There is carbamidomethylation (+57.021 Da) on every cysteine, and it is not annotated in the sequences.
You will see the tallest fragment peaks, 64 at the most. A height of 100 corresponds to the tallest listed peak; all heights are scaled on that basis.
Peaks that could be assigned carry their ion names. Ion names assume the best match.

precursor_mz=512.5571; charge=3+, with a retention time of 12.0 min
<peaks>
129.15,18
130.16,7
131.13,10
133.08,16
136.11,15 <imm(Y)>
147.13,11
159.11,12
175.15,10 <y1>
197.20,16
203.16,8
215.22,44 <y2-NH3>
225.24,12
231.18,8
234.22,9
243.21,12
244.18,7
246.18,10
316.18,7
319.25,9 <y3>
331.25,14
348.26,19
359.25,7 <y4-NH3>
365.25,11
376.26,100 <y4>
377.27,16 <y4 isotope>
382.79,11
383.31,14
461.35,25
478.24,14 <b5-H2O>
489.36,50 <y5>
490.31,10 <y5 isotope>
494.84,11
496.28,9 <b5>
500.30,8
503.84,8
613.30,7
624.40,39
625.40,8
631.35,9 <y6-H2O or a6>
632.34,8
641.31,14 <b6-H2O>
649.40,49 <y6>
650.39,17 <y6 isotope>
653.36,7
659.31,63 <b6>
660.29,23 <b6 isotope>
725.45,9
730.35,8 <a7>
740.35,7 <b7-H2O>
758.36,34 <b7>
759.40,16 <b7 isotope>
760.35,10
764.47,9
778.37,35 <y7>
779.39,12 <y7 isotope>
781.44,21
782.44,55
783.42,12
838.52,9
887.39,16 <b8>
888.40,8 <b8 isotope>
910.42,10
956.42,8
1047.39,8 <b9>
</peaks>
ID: EHGGDYVECIGSGR (prob. 0.99)
Mods: only the fixed ones; Formula: C62H94N20O24S; Precursor mass error: +1.6 ppm; Intensity explained: 55%; Bonds covered: 8 of 13; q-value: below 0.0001; From protein: Propanoyl-CoA C-acyltransferase (Nmar_1631, A9A649); Position in protein: 229-242; Organism: Nitrosopumilus maritimus; Measured neutral mass: 1534.649 Da; Residues the ladder does not order: E1-D5, S12-G13

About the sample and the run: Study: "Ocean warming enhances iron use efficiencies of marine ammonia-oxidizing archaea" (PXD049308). The origin of the sample is Nitrosopumilus maritimus SCM1. The digestion used trypsin. Measured on Orbitrap Fusion. Fragment tolerance: 0.5 m/z.